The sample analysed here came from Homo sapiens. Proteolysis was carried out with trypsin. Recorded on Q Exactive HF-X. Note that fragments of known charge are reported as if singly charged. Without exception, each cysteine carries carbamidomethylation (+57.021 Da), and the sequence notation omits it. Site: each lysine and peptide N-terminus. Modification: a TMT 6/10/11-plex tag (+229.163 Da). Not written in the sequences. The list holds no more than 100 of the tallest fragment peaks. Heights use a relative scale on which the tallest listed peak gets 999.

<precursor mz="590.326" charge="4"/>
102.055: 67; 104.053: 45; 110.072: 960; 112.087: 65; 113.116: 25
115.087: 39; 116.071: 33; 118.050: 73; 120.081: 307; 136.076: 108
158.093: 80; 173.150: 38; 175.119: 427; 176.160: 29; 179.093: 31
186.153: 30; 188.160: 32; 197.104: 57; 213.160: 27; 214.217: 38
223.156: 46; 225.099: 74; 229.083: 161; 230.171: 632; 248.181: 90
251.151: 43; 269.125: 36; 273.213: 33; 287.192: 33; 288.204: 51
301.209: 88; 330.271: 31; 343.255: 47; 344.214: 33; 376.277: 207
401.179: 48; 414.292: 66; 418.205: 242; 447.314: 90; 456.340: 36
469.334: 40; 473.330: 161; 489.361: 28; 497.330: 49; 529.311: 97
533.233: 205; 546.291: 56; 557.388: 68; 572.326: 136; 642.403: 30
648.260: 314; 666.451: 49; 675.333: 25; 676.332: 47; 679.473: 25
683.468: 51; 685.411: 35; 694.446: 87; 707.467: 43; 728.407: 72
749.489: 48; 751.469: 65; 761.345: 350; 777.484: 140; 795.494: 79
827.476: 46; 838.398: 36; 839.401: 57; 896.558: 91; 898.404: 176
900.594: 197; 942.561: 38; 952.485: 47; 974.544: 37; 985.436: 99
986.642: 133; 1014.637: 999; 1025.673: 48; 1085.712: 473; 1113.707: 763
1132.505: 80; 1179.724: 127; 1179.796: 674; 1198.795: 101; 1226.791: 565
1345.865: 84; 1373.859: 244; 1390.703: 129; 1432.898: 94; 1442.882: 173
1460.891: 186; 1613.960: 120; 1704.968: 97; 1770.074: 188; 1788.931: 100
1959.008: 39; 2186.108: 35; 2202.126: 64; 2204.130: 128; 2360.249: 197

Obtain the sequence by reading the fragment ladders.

Given a precursor m/z of 590.326 and a charge of 4+, the neutral mass equals 2357.275 Da.

y series, C-terminal residue first, counted from water plus a proton (19.018):
y1 175.119: +156.101 = R
y3 418.205: +243.086 = a gap that could be D + Q, or E + N, or G + W
y4 533.233: +115.028 = D
y5 648.260: +115.027 = D
y6 761.345: +113.085 = L/I
y7 898.404: +137.059 = H
y8 985.436: +87.032 = S
y9 1132.505: +147.069 = F
From the final y ion to the full peptide (MH+): 1225.78 = a gap (residues unknown)

b fragments, read from the N-terminus, starting with one proton (1.007):
b1 301.209: +300.202 = A with the terminal +229.16
b2 414.292: +113.083 = L/I
b4 900.594: +486.302 = a gap that could be E + K(+229.16)
b5 1014.637: +114.043 = N
b6 1113.707: +99.070 = V
b7 1226.791: +113.084 = L/I
b8 1373.859: +147.068 = F
b9 1460.891: +87.032 = S

Putting the steps together: AL{486.302}NVLFSHLDD{243.086}R. This is not a full sequence. Each L may be isoleucine.

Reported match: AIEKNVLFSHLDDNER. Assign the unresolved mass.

Gap 486.302 -> EK[TMT6plex] (486.300)
Gap 243.086 -> NE (243.086)
The whole peptide comes to 2357.275 Da, against 2357.275 measured.

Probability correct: 99%
Peak labels: 102.06 imm E; 110.07 imm H; 112.09 imm R-NH3; 120.08 imm F; 158.09 y1-NH3; 175.12 y1; 197.10 internal SH-CO; 213.16 internal VL; 223.16 internal HL-CO; 225.10 internal SH; 230.17 cleaved tag; 251.15 internal HL; 273.21 a1; 301.21 b1; 401.18 y3-NH3; 414.29 b2; 418.21 y3; 533.23 y4; 648.26 y5; 761.35 y6; 898.40 y7; 900.59 b4; 985.44 y8; 986.64 a5; 1014.64 b5; 1085.71 a6; 1113.71 b6; 1132.51 y9; 1198.80 a7; 1226.79 b7; 1345.87 a8; 1373.86 b8; 1432.90 a9; 1442.88 b9-H2O; 1460.89 b9